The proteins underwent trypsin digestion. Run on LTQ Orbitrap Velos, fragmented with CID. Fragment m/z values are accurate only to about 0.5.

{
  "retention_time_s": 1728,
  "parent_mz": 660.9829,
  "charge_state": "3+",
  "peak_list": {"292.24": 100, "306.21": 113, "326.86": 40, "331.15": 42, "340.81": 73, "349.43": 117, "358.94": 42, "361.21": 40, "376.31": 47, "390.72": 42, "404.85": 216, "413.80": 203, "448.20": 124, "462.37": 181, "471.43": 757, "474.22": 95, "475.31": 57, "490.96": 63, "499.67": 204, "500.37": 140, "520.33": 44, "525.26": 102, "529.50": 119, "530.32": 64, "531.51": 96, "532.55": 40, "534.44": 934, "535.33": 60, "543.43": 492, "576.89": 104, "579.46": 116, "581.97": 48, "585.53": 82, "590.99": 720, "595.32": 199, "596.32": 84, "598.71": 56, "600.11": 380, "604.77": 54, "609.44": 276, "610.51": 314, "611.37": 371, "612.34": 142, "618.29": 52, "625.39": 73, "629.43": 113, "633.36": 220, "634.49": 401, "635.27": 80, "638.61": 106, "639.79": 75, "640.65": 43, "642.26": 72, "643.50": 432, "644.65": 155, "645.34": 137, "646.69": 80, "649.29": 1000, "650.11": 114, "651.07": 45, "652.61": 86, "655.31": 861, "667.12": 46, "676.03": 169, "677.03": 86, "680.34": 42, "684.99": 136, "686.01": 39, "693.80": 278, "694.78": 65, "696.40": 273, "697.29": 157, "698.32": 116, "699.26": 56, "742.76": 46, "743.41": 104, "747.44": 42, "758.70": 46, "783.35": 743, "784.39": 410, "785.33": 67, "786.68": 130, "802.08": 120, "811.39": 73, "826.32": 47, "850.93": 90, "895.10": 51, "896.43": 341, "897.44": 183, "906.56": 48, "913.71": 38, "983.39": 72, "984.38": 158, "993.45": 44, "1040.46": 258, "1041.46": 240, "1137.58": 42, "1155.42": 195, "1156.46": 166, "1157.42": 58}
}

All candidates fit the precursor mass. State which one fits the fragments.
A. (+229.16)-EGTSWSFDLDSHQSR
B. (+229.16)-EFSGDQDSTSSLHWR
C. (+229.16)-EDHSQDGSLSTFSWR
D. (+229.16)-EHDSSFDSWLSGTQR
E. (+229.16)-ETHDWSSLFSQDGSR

Final answer: C, (+229.16)-EDHSQDGSLSTFSWR. Matched b and y ions by option: 5 for A, 10 for B, 27 for C, 13 for D and 5 for E.

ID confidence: near certain
Fragment annotation: {"y2": 361.21, "y3": 448.20, "y4": 595.32, "y5": 696.40, "y6": 783.35, "y7": 896.43, "y8": 983.39, "y9": 1040.46, "y10": 1155.42, "y11(2+)": 642.26, "b2": 474.22, "b3": 611.37, "b3(2+)": 306.21, "b5": 826.32, "b5(2+)": 413.80, "b6(2+)": 471.43, "b7(2+)": 499.67, "b8(2+)": 543.43, "b9(2+)": 600.11, "b10(2+)": 643.50, "b11(2+)": 693.80, "b4-H2O": 680.34, "b8-H2O(2+)": 534.44, "b9-H2O(2+)": 590.99, "b10-H2O(2+)": 634.49, "b11-H2O(2+)": 684.99, "a1": 331.15, "parent-H2O(3+)": 655.31, "y4 isotope": 596.32, "b3 isotope": 612.34, "y5 isotope": 697.29, "y6 isotope": 784.39, "y7 isotope": 897.44, "y10 isotope": 1156.46}